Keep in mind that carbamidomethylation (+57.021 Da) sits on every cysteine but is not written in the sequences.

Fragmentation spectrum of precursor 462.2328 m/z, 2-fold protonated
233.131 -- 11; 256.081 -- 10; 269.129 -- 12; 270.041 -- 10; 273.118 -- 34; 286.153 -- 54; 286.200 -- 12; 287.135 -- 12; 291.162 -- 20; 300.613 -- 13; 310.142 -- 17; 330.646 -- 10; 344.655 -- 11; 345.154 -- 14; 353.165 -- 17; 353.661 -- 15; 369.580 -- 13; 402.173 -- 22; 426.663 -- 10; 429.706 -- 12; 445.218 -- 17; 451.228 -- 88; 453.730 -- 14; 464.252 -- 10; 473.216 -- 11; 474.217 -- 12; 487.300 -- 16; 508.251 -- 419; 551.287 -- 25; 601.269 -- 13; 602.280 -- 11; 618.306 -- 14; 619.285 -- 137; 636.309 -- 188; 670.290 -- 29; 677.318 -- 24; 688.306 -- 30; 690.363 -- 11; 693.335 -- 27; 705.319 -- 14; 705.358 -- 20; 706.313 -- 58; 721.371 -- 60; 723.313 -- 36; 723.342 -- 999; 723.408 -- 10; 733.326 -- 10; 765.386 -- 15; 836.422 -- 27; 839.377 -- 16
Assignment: SLSQGFER
Assignment confidence: very high
Mods: none; Precursor error: +0.2 ppm; From protein: OAR protein (CCNA_00974, A0A0H3C6X0); Position in protein: 72-79; Species: Caulobacter vibrioides; Order not fixed by the main ion series: F6-R8
Interpreted peaks:
273.118  internal-SQG
286.153  y2-H2O
287.135  y2-NH3
310.142  y5-NH3^2
353.165  y6-H2O^2
353.661  y6-NH3^2
451.228  y3
508.251  y4
619.285  y5-NH3
636.309  y5
706.313  y6-NH3
723.342  y6
836.422  y7

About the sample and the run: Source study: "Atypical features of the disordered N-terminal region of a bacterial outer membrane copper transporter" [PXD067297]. The sample was prepared from Caulobacter vibrioides NA1000. Conditions of this sample: strain: NA1000; medium: PYE. Digestion of the proteins employed trypsin. Mass spectrometer: timsTOF Pro.